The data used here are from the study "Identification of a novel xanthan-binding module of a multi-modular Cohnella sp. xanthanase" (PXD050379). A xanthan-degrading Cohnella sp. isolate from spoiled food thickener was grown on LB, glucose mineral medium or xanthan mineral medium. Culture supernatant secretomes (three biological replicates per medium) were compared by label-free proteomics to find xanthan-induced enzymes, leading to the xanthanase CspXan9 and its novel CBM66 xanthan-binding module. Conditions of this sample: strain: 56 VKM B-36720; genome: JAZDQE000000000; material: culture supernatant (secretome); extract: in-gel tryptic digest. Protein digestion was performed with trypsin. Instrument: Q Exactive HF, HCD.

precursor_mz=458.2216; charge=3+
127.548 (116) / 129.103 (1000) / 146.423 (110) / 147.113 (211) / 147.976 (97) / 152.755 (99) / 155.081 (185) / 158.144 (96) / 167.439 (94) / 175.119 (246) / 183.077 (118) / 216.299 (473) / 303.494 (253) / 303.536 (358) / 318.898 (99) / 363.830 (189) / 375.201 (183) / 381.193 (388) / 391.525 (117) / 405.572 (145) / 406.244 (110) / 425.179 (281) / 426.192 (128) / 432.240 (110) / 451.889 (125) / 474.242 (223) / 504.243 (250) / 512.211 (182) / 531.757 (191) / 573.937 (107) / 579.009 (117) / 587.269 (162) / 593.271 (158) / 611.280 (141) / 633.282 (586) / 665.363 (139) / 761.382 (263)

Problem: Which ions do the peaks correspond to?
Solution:
ion	m/z
y(1)	175.119
y(3)	375.201
y(4)	504.243
y(5)	633.282
y(6)	761.382
y(6)²⁺	381.193
y(8)²⁺	474.242
y(9)²⁺	531.757
b(2)	183.077
y(10)-NH3²⁺	587.269
a(2)	155.081

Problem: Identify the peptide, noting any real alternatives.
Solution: [Gln->pyro-Glu]-QAQDSVKEEAER
Probability correct: 90%

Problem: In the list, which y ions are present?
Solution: y1, y3, y4, y5, y6, y8 and y9.

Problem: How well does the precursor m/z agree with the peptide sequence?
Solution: Expected m/z 458.2162; deviation +11.9 ppm.